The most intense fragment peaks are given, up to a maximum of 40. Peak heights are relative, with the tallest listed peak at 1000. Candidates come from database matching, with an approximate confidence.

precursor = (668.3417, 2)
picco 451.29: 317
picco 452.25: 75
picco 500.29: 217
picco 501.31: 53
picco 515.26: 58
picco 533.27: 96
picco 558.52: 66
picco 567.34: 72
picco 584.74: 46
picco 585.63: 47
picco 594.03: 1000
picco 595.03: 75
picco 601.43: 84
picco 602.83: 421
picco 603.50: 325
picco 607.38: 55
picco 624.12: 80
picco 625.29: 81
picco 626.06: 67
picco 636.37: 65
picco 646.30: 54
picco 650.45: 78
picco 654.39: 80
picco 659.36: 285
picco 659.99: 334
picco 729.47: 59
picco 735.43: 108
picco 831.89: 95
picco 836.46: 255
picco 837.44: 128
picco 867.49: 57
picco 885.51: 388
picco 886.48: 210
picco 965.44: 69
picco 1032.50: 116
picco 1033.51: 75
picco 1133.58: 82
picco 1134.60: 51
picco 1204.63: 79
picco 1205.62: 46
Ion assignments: 451.29 is y4 | 452.25 is y4 M+1 | 500.29 is b5 | 501.31 is b5 M+1 | 533.27 is y5-NH3 | 601.43 is b6 | 607.38 is y6 | 646.30 is y7-H2O | 654.39 is b7-H2O | 659.36 is p-H2O++ | 729.47 is b8 | 735.43 is y8 | 836.46 is y9 | 837.44 is y9 M+1 | 867.49 is b10-H2O | 885.51 is b10 | 886.48 is b10 M+1 | 965.44 is y10 | 1032.50 is b11 | 1033.51 is b11 M+1 | 1133.58 is b12 | 1134.60 is b12 M+1 | 1204.63 is b13 | 1205.62 is b13 M+1
Peptide call: SLGLETAGGVM(+15.99)TAL, 0.99
Chemical formula: C56H98N14O21S
Precursor error: -4.7 ppm
Matched intensity: 51%
Bonds covered: 8 of 13
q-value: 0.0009
Observed mass: 1334.669 Da
Residues the ladder does not order: S1-L4, A7-G8, G9-V10

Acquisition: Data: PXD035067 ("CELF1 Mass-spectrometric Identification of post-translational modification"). The analysed material came from Homo sapiens. The digesting enzyme was chymotrypsin. The peptide ions were fragmented by CID; the mass spectrometer was Orbitrap Fusion Lumos. Expect fragment mass errors of up to 0.5 m/z.